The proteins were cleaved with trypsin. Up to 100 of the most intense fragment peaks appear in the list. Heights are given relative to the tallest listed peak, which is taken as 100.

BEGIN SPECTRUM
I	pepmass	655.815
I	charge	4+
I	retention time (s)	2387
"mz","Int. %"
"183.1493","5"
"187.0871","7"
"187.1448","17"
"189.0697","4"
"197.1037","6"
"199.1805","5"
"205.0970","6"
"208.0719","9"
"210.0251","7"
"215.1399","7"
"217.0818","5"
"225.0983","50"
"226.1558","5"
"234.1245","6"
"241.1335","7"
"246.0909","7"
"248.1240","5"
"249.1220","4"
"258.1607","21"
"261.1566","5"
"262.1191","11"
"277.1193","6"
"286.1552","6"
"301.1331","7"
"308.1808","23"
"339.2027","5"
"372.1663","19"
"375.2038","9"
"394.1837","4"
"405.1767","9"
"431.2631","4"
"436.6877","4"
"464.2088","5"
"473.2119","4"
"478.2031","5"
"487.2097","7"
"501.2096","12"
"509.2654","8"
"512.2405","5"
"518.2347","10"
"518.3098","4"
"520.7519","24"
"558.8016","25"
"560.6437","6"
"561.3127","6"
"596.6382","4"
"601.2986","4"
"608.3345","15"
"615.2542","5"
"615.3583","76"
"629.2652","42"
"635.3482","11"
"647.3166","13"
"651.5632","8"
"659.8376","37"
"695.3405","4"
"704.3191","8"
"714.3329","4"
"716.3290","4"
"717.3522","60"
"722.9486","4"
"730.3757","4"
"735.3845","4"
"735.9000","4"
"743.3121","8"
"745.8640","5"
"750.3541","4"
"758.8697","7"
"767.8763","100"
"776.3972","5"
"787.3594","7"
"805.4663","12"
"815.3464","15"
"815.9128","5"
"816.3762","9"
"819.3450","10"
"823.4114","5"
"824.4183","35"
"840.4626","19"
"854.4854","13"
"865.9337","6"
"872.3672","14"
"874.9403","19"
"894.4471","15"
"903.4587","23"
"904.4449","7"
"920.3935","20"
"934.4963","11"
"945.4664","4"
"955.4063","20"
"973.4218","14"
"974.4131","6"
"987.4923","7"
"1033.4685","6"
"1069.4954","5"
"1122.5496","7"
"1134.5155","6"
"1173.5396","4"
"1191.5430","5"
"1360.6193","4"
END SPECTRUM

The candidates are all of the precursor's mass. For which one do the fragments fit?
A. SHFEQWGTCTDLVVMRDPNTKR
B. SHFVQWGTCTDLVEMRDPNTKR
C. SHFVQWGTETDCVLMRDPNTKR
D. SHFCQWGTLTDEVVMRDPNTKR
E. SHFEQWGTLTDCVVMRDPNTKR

Candidate E. b and y ions matched to peaks: 20 for A, 9 for B, 10 for C, 10 for D and 23 for E.

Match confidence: 99%
Fragment ions: y4+ 518.3098, y5+ +P 615.3583, y5++ 308.1808, y6+ +D 730.3757, y8++ +MR 509.2654, y9++ +V 558.8016, y10++ +V 608.3345, y11++ +C 659.8376, y12++ +D 717.3522, y13++ +T 767.8763, y14++ +L 824.4183, y15++ +T 874.9403, y16++ +G 903.4587, y19+++ +EQW 750.3541, b2+ +SH 225.0983, b3+ +F 372.1663, b4+ +E 501.2096, b5+ +Q 629.2652, b6+ +W 815.3464, b7+ +G 872.3672, b7++ 436.6877, b8+ +T 973.4218, b8++ 487.2097, y13-H2O++ 758.8697, y14-NH3++ 815.9128, y15-H2O++ 865.9337, y16-H2O++ 894.4471, y17-H2O++ 987.4923, b8-H2O+ 955.4063, b8-H2O++ 478.2031, a2+ 197.1037, a4+ 473.2119, parent-NH3++++ 651.5632, internal-TL-CO 187.1448, internal-TL 215.1399, internal-TD 217.0818, internal-FE-CO 249.1220, internal-FE 277.1193, internal-FEQ 405.1767